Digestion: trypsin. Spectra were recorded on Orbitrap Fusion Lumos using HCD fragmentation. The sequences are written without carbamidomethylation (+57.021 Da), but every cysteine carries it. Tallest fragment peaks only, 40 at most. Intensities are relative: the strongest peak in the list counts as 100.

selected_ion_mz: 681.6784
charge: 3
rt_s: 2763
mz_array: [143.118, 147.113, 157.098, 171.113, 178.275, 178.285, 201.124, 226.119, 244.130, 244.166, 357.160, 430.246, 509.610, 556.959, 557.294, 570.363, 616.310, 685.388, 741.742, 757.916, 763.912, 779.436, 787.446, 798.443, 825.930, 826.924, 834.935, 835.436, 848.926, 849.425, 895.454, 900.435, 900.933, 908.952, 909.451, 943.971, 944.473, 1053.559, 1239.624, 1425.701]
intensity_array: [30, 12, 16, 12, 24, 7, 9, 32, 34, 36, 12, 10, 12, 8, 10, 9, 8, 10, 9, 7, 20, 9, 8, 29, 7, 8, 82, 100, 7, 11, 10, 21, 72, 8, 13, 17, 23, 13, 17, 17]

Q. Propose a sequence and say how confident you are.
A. (carb)-ISMPGFKGEGPDVDVNLPK
Probability: 85%
Alternative assignments: another sequence or form - 15%

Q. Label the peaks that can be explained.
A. 147.113 = y1, 244.166 = y2, 570.363 = y5, 685.388 = y6, 1053.559 = y10, 1239.624 = y12, 834.935 = y16^2+, 556.959 = y16^3+, 943.971 = y18^2+, 157.098 = b1, 244.130 = b2, 900.435 = b17^2+, 825.930 = y16-H2O^2+, 226.119 = b2-H2O, 357.160 = b3-H2O, 430.246 = int(PGFK), 616.310 = int(PGFKGE), 557.294 = y16^3+ isotope, 835.436 = y16^2+ isotope, 944.473 = y18^2+ isotope